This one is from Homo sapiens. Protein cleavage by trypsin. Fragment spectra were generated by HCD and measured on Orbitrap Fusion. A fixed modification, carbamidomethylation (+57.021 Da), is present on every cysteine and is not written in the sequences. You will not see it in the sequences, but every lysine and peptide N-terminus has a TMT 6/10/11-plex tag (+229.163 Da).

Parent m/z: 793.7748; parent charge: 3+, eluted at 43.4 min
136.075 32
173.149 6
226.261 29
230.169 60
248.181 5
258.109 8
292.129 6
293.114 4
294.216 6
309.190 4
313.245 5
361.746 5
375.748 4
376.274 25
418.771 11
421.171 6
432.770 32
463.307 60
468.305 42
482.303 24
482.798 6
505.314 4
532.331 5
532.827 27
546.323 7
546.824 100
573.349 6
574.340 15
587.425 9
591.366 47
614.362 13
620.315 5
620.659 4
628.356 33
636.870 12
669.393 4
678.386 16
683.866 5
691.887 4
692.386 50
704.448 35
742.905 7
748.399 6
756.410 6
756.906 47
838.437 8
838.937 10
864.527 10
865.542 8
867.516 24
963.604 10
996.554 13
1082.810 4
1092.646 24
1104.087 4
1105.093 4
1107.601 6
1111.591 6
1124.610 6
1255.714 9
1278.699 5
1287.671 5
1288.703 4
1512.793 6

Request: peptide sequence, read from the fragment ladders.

The 3+ precursor ion, m/z 793.7748, has neutral mass 2378.303 Da.

The y-ion series, read from the C-terminus, with a start of 19.018 (water plus a proton):
y1 376.274: +357.256 = K(+229.16)
y2 463.307: +87.033 = S
y3 591.366: +128.059 = Q
y4 704.448: +113.082 = L/I
y5 867.516: +163.068 = Y
y6 996.554: +129.038 = E
y7 1124.610: +128.056 = Q
y8 1287.671: +163.061 = Y
Mass difference, last y ion to MH+: 1091.64 = residues left unassigned

Reading from the N-terminal end, the b series starts at a proton (1.007):
b1 587.425: +586.418 = K(+229.16) with the terminal +229.16
b3 864.527: +277.102 = a gap that could be N + Y
b4 963.604: +99.077 = V
b5 1092.646: +129.042 = E
b6 1255.714: +163.068 = Y

Combined: K[277.102]VEYQEYLQSK. These steps give only the mass of each gap. Each L may be isoleucine.

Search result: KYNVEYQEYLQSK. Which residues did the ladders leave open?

- YN: calculated 277.106, observed 277.102
The peptide's calculated mass is 2378.309 Da.

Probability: 99%
Identified fragments: y1 (376.274), y2 (463.307), y3 (591.366), y4 (704.448), y5 (867.516), y6 (996.554), y7 (1124.610), y8 (1287.671), b1 (587.425), b1++ (294.216), b2++ (375.748), b3 (864.527), b3++ (432.770), b4 (963.604), b4++ (482.303), b5 (1092.646), b5++ (546.824), b6 (1255.714), b6++ (628.356), b7++ (692.386), b8 (1512.793), b8++ (756.906), b9++ (838.437), y3-H2O (573.349), y3-NH3 (574.340), b7-NH3++ (683.866), b8-NH3++ (748.399), internal QE (258.109), internal YQ (292.129), internal EY (293.114), internal EYQ (421.171), Imm-Y (136.075), intact tag (230.169), b9++ 13C (838.937)